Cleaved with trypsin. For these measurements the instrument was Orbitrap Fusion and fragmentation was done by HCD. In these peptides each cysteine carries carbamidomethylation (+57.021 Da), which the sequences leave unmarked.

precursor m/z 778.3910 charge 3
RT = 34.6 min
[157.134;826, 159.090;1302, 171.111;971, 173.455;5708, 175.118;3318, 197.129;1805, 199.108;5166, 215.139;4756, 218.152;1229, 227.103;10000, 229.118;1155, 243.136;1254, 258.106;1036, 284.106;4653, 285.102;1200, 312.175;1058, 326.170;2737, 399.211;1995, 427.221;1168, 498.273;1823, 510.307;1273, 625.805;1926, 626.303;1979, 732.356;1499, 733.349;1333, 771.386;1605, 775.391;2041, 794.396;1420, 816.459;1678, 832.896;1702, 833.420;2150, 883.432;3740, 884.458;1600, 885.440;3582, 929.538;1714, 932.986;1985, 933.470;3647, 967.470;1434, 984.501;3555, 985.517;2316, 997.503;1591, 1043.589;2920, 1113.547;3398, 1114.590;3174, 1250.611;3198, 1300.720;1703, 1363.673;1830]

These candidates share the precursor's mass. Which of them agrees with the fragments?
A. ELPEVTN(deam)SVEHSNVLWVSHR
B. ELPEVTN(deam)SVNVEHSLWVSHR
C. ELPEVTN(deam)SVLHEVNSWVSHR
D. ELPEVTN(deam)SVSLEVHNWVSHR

The peptide is ELPEVTN(deam)SVLHEVNSWVSHR (C). Count the b and y ions that match: 11 for A, 12 for B, 17 for C and 11 for D.

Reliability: 0.98
Peak assignments: y1 = 175.118 | y2 = 312.175 | y3 = 399.211 | y4 = 498.273 | y6 = 771.386 | y7 = 885.440 | y8 = 984.501 | y9 = 1113.547 | y10 = 1250.611 | y10^2+ = 625.805 | y11 = 1363.673 | y13^2+ = 775.391 | y14^2+ = 832.896 | y15^2+ = 883.432 | y16^2+ = 932.986 | y17^2+ = 997.503 | b2 = 243.136 | y8-NH3 = 967.470 | a2 = 215.139 | int(PE-CO) = 199.108 | int(PE) = 227.103 | int(EV) = 229.118 | int(PEV) = 326.170 | int(PEVT) = 427.221 | Imm-W = 159.090 | y10^2+ isotope = 626.303